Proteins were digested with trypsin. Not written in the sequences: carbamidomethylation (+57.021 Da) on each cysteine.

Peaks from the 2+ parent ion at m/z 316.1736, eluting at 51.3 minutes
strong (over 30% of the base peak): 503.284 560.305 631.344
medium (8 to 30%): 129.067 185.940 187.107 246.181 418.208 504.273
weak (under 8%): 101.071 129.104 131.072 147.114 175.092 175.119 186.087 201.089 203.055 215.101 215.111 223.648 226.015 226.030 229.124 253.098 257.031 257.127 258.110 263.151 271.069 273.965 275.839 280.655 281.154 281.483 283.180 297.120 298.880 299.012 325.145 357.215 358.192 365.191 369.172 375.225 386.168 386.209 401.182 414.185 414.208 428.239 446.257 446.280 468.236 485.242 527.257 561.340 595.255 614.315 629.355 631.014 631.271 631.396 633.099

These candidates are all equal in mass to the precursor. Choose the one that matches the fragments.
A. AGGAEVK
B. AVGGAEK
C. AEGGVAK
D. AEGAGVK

A, peptide AGGAEVK.

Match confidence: 98%
Peak labels: 147.114 y(1), 246.181 y(2), 375.225 y(3), 446.257 y(4), 503.284 y(5), 560.305 y(6), 280.655 y(6)++, 129.067 b(2), 186.087 b(3), 257.127 b(4), 386.168 b(5), 485.242 b(6), 129.104 y(1)-H2O, 357.215 y(3)-H2O, 358.192 y(3)-NH3, 101.071 a(2), 631.344 precursor, 201.089 internal AE, 258.110 internal GAE